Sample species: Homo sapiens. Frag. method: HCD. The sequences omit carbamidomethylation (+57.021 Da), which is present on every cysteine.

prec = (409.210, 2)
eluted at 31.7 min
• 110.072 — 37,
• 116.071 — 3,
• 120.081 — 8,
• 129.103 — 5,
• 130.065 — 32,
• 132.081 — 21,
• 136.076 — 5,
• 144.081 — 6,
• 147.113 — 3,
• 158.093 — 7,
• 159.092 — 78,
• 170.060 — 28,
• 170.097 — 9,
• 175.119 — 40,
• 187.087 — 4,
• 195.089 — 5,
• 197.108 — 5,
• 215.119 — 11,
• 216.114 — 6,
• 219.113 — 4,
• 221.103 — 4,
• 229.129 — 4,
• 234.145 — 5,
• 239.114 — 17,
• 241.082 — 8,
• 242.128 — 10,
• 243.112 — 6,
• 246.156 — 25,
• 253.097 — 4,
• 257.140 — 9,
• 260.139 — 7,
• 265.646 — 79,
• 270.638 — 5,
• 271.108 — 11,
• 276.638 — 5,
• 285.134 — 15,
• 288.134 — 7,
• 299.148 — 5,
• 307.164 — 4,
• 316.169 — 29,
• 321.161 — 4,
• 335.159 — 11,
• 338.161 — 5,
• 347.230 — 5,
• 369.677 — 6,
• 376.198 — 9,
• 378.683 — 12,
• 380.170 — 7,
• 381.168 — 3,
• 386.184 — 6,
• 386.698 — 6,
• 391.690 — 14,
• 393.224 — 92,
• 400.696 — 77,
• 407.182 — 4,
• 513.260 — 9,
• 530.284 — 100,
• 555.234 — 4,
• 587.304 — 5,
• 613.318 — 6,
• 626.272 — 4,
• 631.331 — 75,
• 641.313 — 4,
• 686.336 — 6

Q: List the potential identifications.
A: {"WTHFAR": "secure"}

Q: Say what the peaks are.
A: y1 at 175.119, y2 at 246.156, y3 at 393.224, y4 at 530.284, y4++ at 265.646, y5 at 631.331, y5++ at 316.169, b2 at 288.134, y1-NH3 at 158.093, y2-NH3 at 229.129, y3-NH3 at 376.198, y4-NH3 at 513.260, y5-H2O at 613.318, y5-H2O++ at 307.164, b3-H2O at 407.182, a2 at 260.139, prec-NH3++ at 400.696, int FA at 219.113, int TH-H2O at 221.103, int TH at 239.114, int HF-CO at 257.140, int HF at 285.134, int THF at 386.184, immonium H at 110.072, immonium F at 120.081, immonium W at 159.092

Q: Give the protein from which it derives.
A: Carboxylesterase 3 (CES3, Q6UWW8), residues 500 to 505.

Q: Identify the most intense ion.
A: m/z 530.284 is assigned as y4, that is, the last 4 residues (HFAR), charge 1+.